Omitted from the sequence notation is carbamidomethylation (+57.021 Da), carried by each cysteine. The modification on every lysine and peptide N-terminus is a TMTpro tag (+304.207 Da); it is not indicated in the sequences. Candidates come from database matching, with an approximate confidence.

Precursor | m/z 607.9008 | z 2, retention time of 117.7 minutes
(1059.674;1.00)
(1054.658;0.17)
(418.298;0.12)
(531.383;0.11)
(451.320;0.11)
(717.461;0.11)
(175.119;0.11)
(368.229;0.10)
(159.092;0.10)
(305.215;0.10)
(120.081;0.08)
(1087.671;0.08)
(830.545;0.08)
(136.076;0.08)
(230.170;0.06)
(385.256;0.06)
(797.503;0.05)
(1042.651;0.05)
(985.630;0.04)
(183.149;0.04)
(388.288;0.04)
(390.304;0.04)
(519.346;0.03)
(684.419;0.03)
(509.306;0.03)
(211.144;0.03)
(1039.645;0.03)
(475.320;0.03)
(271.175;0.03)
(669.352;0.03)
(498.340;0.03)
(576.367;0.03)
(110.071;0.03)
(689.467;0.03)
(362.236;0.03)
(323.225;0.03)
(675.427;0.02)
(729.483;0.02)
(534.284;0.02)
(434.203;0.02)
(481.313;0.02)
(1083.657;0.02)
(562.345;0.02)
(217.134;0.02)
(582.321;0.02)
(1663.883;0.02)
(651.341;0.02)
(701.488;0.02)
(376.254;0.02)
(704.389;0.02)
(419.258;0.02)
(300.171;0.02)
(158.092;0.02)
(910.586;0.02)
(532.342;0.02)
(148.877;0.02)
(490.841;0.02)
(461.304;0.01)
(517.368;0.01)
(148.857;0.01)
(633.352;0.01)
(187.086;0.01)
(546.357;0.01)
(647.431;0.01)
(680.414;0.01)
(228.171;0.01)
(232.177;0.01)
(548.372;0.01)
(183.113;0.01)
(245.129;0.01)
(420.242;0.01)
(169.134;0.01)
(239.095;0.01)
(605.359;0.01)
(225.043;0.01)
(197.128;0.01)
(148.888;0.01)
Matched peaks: 175.119 is y1 +R, 385.256 is y3 +PL, 498.340 is y4 +L, 684.419 is y5 +W, 797.503 is y6 +I, 418.298 is b1 +L, 531.383 is b2 +I, 717.461 is b3 +W, 830.545 is b4 +L, 158.092 is y1-NH3, 271.175 is y2-NH3, 368.229 is y3-NH3, 481.313 is y4-NH3, 390.304 is a1, 689.467 is a3, 159.092 is immonium W, 305.215 is cleaved tag
Proposed peptides:
1. LIWLPLR (prob. 99%)
Modified residues: only the fixed ones | Elemental formula: C54[13C]7H100N12[15N]2O11 | Theoretical neutral mass: 1213.7872 Da | Error: -0.1 ppm | Bond coverage: 5 of 6 | From protein: Midasin (Mdn1, A2ANY6) | Residues: 720-726 | Neutral mass: 1213.787 Da | Residues the ladder does not order: P5-L6

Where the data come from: This one is from Mus musculus. Sample details: material: chondrocytes; extract: total protein (unenriched); fraction: 08. Enzymatic digestion was performed using trypsin. Measurements were performed with Orbitrap Fusion Lumos as the instrument.